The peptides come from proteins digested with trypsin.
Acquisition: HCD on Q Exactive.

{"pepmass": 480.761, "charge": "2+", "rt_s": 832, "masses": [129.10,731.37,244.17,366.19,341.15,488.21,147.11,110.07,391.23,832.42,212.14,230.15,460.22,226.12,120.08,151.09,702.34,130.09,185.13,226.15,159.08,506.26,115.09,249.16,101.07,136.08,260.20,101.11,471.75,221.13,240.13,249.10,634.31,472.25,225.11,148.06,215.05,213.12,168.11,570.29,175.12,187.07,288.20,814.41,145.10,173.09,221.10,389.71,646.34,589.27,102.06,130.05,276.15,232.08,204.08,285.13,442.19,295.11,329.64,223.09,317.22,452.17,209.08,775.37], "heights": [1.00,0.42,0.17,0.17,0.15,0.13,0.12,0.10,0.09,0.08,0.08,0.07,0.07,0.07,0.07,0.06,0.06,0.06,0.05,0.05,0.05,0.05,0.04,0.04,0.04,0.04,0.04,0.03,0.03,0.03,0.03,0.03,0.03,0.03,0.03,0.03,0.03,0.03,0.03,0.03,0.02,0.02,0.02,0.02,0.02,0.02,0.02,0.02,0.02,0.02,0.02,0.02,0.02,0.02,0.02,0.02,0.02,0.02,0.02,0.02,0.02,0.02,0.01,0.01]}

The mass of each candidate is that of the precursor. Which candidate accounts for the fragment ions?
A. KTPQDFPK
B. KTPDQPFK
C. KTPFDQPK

KTPQDFPK (A).

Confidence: 99%
What each peak is:
m/z 147.11: y1
m/z 244.17: y2
m/z 391.23: y3
m/z 506.26: y4
m/z 634.31: y5
m/z 731.37: y6
m/z 366.19: y6++
m/z 832.42: y7
m/z 230.15: b2
m/z 570.29: b5
m/z 814.41: b7
m/z 129.10: y1-H2O
m/z 130.09: y1-NH3
m/z 226.15: y2-H2O
m/z 212.14: b2-H2O
m/z 213.12: b2-NH3
m/z 101.11: a1
m/z 471.75: prec-H2O++
m/z 472.25: prec-NH3++
m/z 341.15: internal-PQD
m/z 442.19: internal-TPQD
m/z 488.21: internal-PQDF
m/z 101.07: Imm-Q
m/z 120.08: Imm-F